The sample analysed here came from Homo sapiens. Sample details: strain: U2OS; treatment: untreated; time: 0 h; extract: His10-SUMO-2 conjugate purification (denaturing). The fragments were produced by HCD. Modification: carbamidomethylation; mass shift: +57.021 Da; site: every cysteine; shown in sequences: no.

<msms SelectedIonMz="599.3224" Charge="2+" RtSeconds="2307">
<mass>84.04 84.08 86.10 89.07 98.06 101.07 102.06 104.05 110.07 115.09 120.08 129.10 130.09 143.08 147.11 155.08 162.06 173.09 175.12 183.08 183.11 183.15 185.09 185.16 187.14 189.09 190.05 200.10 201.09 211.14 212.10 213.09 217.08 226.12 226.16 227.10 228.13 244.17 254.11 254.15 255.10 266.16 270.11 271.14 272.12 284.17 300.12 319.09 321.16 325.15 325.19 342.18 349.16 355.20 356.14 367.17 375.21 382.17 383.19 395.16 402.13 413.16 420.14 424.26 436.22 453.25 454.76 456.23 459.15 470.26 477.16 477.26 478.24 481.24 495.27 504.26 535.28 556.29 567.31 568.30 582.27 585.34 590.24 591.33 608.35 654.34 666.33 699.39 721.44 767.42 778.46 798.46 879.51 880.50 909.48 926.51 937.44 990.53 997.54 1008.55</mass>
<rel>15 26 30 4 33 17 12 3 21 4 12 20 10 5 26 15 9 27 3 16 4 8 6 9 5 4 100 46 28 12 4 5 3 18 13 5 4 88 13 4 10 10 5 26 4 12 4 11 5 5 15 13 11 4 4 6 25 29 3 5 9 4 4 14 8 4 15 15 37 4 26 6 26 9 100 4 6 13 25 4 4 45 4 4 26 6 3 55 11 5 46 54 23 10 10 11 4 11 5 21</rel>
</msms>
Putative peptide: EAAQVNPIMPK 90%
Error: +6.6 ppm
Matched intensity: 43%
Fragment ions: 244.17 y2, 699.39 y6, 798.46 y7, 585.34 y5, 86.10 Imm-L/I, 382.17 b4-H2O, 201.09 b2, 173.09 a2, 271.14 internal-AAQ, 147.11 y1, 84.08 Imm-K-NH3, 375.21 y3, 129.10 y1-H2O, 101.07 Imm-Q, 183.08 b2-H2O, 325.19 internal-NPI, 84.04 Imm-E-H2O, 456.23 internal-NPIM, 424.26 internal-VNPI, 226.16 y2-H2O, 254.11 b3-H2O, 342.18 internal-PIM, 102.06 a1, 926.51 y8, 130.09 y1-NH3, 909.48 y8-NH3, 481.24 b5-H2O, 272.12 b3, 937.44 b9-NH3, 104.05 Imm-M